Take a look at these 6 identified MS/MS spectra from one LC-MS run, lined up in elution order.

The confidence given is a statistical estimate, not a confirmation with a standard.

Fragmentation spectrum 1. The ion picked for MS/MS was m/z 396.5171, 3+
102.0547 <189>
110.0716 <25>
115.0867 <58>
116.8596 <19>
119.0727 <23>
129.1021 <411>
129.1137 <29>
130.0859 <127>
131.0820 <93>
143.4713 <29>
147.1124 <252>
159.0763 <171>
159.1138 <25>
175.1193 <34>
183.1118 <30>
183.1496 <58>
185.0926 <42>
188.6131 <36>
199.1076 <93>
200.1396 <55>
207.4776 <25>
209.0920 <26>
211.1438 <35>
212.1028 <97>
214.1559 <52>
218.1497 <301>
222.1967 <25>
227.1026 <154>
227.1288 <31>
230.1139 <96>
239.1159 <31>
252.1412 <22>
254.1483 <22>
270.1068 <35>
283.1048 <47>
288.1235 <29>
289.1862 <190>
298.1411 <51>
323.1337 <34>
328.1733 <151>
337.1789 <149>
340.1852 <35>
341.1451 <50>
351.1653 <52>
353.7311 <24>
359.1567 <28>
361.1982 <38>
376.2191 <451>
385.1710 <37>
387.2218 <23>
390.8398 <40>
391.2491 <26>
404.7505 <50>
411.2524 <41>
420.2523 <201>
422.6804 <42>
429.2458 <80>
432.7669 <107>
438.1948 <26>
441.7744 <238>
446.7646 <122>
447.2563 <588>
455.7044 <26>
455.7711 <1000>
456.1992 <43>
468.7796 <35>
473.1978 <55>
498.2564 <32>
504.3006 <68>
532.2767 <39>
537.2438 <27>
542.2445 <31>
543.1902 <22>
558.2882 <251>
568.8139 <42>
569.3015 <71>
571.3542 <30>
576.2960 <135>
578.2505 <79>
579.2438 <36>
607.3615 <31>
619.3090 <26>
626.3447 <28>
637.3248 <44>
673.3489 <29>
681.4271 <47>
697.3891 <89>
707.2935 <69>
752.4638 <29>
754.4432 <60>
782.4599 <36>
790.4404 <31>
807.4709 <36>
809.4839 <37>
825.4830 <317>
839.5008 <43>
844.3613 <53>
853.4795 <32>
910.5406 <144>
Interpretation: NKTHECNWR
Confidence: 0.90
Fragment annotation: y1 at 175.1193 | y2 at 361.1982 | y4 at 578.2505 | y5 at 707.2935 | y6 at 844.3613 | y6++ at 422.6804 | y7++ at 473.1978 | parent-NH3+++ at 390.8398 | imm. E at 102.0547 | imm. H at 110.0716 | imm. R at 129.1137

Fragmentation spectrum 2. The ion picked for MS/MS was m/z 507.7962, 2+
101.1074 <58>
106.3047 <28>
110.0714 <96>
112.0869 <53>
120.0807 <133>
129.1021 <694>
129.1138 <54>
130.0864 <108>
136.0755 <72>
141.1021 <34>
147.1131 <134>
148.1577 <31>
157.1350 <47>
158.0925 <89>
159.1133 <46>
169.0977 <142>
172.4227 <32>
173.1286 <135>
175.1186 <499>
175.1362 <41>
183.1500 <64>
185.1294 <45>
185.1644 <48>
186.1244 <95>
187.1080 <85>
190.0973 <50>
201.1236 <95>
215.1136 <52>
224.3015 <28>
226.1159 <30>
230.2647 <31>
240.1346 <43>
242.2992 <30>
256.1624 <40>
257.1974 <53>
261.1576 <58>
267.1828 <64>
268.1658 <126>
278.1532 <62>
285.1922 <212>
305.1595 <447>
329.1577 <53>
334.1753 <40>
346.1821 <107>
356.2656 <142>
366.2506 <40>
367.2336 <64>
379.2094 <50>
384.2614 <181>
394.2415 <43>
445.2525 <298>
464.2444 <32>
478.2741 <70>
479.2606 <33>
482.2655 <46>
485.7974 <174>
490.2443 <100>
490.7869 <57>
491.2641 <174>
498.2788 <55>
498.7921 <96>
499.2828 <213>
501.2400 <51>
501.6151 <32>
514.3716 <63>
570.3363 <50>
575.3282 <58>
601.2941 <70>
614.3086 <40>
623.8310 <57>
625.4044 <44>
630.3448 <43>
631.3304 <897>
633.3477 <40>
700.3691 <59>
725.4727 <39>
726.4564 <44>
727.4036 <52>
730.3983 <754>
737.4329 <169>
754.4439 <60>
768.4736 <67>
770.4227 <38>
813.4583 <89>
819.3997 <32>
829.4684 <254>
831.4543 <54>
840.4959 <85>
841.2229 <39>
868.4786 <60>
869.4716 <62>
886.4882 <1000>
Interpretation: KGVVWVNGR
Confidence: 0.99
Fragment annotation: y1 at 175.1186 | y3 at 346.1821 | y4 at 445.2525 | y5 at 631.3304 | y6 at 730.3983 | y7 at 829.4684 | y8 at 886.4882 | b2 at 186.1244 | b3 at 285.1922 | b4 at 384.2614 | b5 at 570.3363 | y1-NH3 at 158.0925 | y2-NH3 at 215.1136 | y3-NH3 at 329.1577 | y5-NH3 at 614.3086 | y8-NH3 at 869.4716 | b2-NH3 at 169.0977 | b3-H2O at 267.1828 | b3-NH3 at 268.1658 | b4-H2O at 366.2506 | b4-NH3 at 367.2336 | a1 at 101.1074 | a3 at 257.1974 | a4 at 356.2656 | parent-H2O++ at 498.7921 | parent-NH3++ at 499.2828 | imm. R-NH3 at 112.0869 | imm. R at 129.1138

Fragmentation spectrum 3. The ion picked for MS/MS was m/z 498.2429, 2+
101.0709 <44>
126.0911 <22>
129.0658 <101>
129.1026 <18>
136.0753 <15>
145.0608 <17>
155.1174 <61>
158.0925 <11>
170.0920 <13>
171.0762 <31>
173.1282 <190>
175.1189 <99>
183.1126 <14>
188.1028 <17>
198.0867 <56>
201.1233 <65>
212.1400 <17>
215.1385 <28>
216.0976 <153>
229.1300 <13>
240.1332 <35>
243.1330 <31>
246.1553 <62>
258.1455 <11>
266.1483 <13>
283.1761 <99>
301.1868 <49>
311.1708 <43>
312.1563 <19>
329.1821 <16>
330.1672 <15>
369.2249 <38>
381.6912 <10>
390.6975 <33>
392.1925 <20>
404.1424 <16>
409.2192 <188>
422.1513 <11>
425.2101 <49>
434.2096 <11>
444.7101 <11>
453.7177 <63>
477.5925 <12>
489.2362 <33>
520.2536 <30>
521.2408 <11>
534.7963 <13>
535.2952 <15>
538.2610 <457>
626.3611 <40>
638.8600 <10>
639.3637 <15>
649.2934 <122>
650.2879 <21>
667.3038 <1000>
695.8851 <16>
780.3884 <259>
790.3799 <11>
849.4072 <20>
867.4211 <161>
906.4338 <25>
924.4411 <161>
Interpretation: AGSLEEYAR
Confidence: 0.99
Fragment annotation: y1 at 175.1189 | y2 at 246.1553 | y3 at 409.2192 | y4 at 538.2610 | y5 at 667.3038 | y6 at 780.3884 | y6++ at 390.6975 | y7 at 867.4211 | y7++ at 434.2096 | y8 at 924.4411 | b2 at 129.0658 | b3 at 216.0976 | b4 at 329.1821 | y1-NH3 at 158.0925 | y2-NH3 at 229.1300 | y3-NH3 at 392.1925 | y4-H2O at 520.2536 | y5-H2O at 649.2934 | y6-H2O++ at 381.6912 | y7-H2O at 849.4072 | y7-H2O++ at 425.2101 | y8-H2O at 906.4338 | y8-H2O++ at 453.7177 | b3-H2O at 198.0867 | b4-H2O at 311.1708 | a2 at 101.0709 | a3 at 188.1028 | a4 at 301.1868 | parent-H2O++ at 489.2362 | internal GS at 145.0608 | internal SL-CO at 173.1282 | internal SL-H2O at 183.1126 | internal SL at 201.1233 | internal LE-CO at 215.1385 | internal GSL-H2O at 240.1332 | internal LE at 243.1330 | internal GSL at 258.1455 | internal SLE-H2O at 312.1563 | internal SLE at 330.1672 | imm. Y at 136.0753

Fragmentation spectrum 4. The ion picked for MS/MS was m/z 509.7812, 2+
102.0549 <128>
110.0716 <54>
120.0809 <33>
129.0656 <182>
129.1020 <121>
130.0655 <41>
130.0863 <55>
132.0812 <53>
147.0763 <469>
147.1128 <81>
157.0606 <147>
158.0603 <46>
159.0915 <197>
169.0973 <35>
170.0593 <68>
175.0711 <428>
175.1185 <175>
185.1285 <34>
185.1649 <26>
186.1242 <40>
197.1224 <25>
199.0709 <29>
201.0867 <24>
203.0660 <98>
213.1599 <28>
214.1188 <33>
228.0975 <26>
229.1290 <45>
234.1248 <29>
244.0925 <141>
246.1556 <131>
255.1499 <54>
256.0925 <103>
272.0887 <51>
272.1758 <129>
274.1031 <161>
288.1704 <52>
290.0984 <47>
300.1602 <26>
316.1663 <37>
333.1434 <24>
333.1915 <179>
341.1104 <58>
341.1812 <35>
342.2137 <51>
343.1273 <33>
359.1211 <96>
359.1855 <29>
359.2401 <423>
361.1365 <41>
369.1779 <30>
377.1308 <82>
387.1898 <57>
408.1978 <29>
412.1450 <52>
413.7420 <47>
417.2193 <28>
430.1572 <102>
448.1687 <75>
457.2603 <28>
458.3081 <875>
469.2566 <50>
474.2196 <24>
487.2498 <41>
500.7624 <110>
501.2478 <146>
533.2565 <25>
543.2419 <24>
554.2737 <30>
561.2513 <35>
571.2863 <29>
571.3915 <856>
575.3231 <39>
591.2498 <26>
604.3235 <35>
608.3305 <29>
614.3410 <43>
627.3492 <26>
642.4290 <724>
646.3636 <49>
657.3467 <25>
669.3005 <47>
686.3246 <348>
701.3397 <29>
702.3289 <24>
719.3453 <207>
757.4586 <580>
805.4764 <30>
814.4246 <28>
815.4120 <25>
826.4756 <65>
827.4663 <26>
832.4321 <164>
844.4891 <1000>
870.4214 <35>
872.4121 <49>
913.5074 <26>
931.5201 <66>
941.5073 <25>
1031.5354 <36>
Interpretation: SSSDALVLAR
Confidence: 0.99
Fragment annotation: y1 at 175.1185 | y2 at 246.1556 | y3 at 359.2401 | y4 at 458.3081 | y5 at 571.3915 | y6 at 642.4290 | y7 at 757.4586 | y8 at 844.4891 | y9 at 931.5201 | b2 at 175.0711 | b4 at 377.1308 | b5 at 448.1687 | b6 at 561.2513 | y2-NH3 at 229.1290 | y3-NH3 at 342.2137 | y8-H2O at 826.4756 | y8-NH3 at 827.4663 | y8-H2O++ at 413.7420 | y9-H2O at 913.5074 | y9-H2O++ at 457.2603 | b2-H2O at 157.0606 | b3-H2O at 244.0925 | b4-H2O at 359.1211 | b5-H2O at 430.1572 | b6-H2O at 543.2419 | a2 at 147.0763 | a6 at 533.2565 | internal AL at 185.1285 | internal LV-CO at 185.1649 | internal SD at 203.0660 | internal LV at 213.1599 | internal SDA-H2O at 256.0925 | internal SSD-H2O at 272.0887 | internal SDA at 274.1031 | internal SSD at 290.0984 | internal SSDA at 361.1365 | internal SDAL at 387.1898
Probable co-eluting peptide: WIDRDWK/2 at m/z 509.76, with y1 at 147.1128 | y2 at 333.1915 | y4 at 604.3235 | b5 at 686.3246 | y5 at 719.3453 | y6 at 832.4321

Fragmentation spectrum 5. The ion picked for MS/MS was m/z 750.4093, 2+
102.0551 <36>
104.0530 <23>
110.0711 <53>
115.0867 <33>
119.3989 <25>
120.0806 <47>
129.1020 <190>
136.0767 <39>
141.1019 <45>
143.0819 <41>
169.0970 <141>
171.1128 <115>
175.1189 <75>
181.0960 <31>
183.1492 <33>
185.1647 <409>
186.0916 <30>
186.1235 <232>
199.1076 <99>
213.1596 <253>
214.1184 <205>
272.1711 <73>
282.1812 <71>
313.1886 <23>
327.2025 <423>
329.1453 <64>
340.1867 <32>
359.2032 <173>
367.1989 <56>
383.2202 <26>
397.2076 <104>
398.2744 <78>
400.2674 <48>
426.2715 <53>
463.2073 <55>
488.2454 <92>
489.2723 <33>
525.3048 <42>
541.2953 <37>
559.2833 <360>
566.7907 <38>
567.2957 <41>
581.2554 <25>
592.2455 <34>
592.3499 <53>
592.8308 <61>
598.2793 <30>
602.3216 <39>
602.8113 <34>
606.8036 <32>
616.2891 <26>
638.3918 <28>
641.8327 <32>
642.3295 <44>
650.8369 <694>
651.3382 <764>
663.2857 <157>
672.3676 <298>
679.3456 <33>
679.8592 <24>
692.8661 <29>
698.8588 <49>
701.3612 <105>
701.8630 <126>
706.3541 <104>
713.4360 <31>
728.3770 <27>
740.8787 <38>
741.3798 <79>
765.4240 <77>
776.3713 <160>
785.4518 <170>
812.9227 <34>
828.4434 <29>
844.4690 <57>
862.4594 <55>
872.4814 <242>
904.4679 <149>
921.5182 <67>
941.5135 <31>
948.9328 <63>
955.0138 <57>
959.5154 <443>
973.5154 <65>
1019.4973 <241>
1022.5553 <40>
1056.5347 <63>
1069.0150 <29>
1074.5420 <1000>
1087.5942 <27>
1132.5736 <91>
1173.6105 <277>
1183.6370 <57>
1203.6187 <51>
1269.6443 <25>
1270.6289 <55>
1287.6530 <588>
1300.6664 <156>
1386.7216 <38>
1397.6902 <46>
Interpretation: IVNVDSSLIAESPR
Confidence: 0.99
Fragment annotation: y1 at 175.1189 | y2 at 272.1711 | y3 at 359.2032 | y4 at 488.2454 | y5 at 559.2833 | y6 at 672.3676 | y7 at 785.4518 | y8 at 872.4814 | y9 at 959.5154 | y10 at 1074.5420 | y11 at 1173.6105 | y12 at 1287.6530 | y13 at 1386.7216 | b2 at 213.1596 | b3 at 327.2025 | b4 at 426.2715 | b5 at 541.2953 | b8 at 828.4434 | y10-H2O at 1056.5347 | y12-H2O at 1269.6443 | y12-NH3 at 1270.6289 | a2 at 185.1647 | a4 at 398.2744 | internal VN-CO at 186.1235 | internal VN at 214.1184 | internal VNV at 313.1886 | internal NVD at 329.1453 | imm. E at 102.0551

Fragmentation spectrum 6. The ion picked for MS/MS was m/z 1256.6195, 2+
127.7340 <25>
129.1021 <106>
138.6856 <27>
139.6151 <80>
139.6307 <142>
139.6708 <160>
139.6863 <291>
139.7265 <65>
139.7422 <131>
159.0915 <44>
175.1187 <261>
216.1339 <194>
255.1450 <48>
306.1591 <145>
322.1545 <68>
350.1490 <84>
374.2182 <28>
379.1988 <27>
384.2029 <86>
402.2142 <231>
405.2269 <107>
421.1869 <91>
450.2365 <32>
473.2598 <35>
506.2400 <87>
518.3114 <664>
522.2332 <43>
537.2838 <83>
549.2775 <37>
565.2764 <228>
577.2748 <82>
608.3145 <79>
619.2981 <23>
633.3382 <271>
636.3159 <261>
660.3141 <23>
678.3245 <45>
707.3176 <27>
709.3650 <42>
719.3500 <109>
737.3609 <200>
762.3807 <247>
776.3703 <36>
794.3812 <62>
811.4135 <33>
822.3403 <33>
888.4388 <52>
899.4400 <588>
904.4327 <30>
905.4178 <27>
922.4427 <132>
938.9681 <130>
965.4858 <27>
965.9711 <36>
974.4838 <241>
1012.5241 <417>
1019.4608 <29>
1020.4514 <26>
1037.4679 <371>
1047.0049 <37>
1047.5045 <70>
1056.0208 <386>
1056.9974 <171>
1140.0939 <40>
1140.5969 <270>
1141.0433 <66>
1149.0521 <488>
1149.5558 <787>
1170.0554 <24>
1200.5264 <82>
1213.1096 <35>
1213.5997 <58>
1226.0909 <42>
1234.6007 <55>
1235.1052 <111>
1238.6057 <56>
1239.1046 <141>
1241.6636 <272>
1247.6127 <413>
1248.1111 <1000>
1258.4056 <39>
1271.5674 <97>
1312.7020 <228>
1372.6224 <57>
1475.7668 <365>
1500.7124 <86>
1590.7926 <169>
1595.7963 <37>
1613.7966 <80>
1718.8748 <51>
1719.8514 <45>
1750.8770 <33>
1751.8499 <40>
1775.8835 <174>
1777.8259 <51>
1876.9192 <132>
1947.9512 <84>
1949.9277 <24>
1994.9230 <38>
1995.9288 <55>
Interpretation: SKWYATGQDYATKLHEDLVMR
Confidence: 0.99
Fragment annotation: y1 at 175.1187 | y2 at 306.1591 | y3 at 405.2269 | y4 at 518.3114 | y5 at 633.3382 | y6 at 762.3807 | y7 at 899.4400 | y8 at 1012.5241 | y10 at 1241.6636 | y11 at 1312.7020 | y12 at 1475.7668 | y13 at 1590.7926 | y15 at 1775.8835 | y15++ at 888.4388 | y16 at 1876.9192 | y16++ at 938.9681 | y17 at 1947.9512 | y17++ at 974.4838 | y18++ at 1056.0208 | y19++ at 1149.0521 | y20++ at 1213.1096 | b2 at 216.1339 | b3 at 402.2142 | b4 at 565.2764 | b5 at 636.3159 | b6 at 737.3609 | b7 at 794.3812 | b8 at 922.4427 | b9 at 1037.4679 | b10 at 1200.5264 | b11 at 1271.5674 | b12 at 1372.6224 | b13 at 1500.7124 | b14 at 1613.7966 | b17 at 1994.9230 | y17-H2O++ at 965.4858 | y17-NH3++ at 965.9711 | y18-H2O++ at 1047.0049 | y18-NH3++ at 1047.5045 | b3-H2O at 384.2029 | b6-H2O at 719.3500 | b7-H2O at 776.3703 | b8-H2O at 904.4327 | b8-NH3 at 905.4178 | b9-H2O at 1019.4608 | b14-H2O at 1595.7963 | a3 at 374.2182 | a4 at 537.2838 | a5 at 608.3145 | a6 at 709.3650 | parent-H2O++ at 1247.6127 | parent-NH3++ at 1248.1111 | internal WY-CO at 322.1545 | internal WY at 350.1490 | internal WYA at 421.1869 | internal WYAT at 522.2332 | internal KWYA at 549.2775 | imm. W at 159.0915 | y19++ isotope at 1149.5558 | b17 isotope at 1995.9288

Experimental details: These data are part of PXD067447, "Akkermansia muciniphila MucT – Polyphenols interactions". This one is from Akkermansia muciniphila ATCC BAA-835. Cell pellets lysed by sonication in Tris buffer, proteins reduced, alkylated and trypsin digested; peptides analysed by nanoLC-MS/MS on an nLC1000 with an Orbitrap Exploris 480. Conditions of this sample: strain: MucT (ATCC BAA-835); material: cells; medium: basal medium; treatment: vehicle control; time: 21 h. Protease for the digest: trypsin. Spectra were acquired by HCD fragmentation; the instrument was Orbitrap Exploris 480.